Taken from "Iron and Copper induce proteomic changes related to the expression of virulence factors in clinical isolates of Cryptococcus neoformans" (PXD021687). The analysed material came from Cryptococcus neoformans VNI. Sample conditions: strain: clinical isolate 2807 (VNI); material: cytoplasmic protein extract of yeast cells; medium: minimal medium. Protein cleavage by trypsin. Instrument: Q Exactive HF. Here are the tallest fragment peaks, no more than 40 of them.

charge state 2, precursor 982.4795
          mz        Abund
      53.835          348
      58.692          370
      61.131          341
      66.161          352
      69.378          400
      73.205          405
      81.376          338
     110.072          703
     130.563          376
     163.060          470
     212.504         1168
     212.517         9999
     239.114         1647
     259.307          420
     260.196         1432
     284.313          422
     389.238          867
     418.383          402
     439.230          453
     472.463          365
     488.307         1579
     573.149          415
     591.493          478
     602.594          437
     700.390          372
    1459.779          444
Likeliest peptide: HTLSFQHDPNSPDVELK
Estimated probability: 0.90
Molecular formula: C86H130N24O29 | Calculated monoisotopic mass: 1962.9436 Da | Share of listed intensity explained: 28% | Cleavages seen: 6 of 16 | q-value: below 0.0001 | Source protein: Succinate dehydrogenase [ubiquinone] flavoprotein subunit, mitochondrial (CNAG_04189, J9VU59) | Residues: 597-613 | Protein's organism: Cryptococcus neoformans | Order not shown by the fragments: H1-T2, L3-S4, F5-S11, P12-D13, L16-K17
Identified fragments: y2+ 260.196 | y3+ 389.238 | y4+ 488.307 | y6+ 700.390 | b2+ 239.114 | b4+ 439.230 | imm. H 110.072